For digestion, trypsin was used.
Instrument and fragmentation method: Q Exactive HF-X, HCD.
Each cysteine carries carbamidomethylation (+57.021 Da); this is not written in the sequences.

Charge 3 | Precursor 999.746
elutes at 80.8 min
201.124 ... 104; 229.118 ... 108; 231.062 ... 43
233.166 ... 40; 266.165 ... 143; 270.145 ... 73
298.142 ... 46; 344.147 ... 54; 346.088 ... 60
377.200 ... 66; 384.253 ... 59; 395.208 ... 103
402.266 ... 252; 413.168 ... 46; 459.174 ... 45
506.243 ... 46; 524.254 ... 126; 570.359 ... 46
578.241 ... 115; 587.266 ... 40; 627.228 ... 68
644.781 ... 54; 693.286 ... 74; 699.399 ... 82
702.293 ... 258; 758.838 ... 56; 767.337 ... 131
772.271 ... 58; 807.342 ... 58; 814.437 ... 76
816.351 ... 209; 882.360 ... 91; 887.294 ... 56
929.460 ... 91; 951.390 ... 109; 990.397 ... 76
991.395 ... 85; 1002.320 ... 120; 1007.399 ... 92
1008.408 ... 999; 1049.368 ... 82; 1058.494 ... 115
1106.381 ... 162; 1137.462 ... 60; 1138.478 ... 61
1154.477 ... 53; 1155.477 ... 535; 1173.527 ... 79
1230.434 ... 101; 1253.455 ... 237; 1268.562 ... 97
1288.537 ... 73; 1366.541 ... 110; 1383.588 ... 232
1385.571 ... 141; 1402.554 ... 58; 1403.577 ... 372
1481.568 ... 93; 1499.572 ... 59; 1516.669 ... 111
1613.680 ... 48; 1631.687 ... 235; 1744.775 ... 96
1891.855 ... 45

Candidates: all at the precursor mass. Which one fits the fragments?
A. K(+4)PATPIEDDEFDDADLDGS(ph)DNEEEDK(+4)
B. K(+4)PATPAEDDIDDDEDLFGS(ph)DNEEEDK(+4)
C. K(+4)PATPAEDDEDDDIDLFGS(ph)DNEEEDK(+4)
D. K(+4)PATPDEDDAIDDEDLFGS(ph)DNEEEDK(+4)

K(+4)PATPAEDDEDDDIDLFGS(ph)DNEEEDK(+4) (C).

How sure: almost certain, 99%
Fragment matches: y2 266.165; y3 395.208; y4 524.254; y6 767.337; y7 882.360; y8 1049.368; y9 1106.381; y10 1253.455; y10++ 627.228; y11 1366.541; y12 1481.568; b4 402.266; b6 570.359; b7 699.399; b8 814.437; b9 929.460; b10 1058.494; b11 1173.527; b11++ 587.266; b12 1288.537; b12++ 644.781; b13 1403.577; b13++ 702.293; b14 1516.669; b14++ 758.838; b15 1631.687; b15++ 816.351; b16 1744.775; b17 1891.855; y3-H2O 377.200; y4-H2O 506.243; y8-H3PO4 951.390; y9-H3PO4 1008.408; y10-H3PO4 1155.477; y10-H3PO4++ 578.241; y11-H3PO4 1268.562; y12-H3PO4 1383.588; b4-H2O 384.253; b13-H2O 1385.571; b13-H2O++ 693.286; b15-H2O 1613.680; b15-H2O++ 807.342; DI-CO internal 201.124; DI internal 229.118; DD internal 231.062; PAT internal 270.145; PAE internal 298.142; DDI internal 344.147; DDD internal 346.088; PAED internal 413.168; DDDI internal 459.174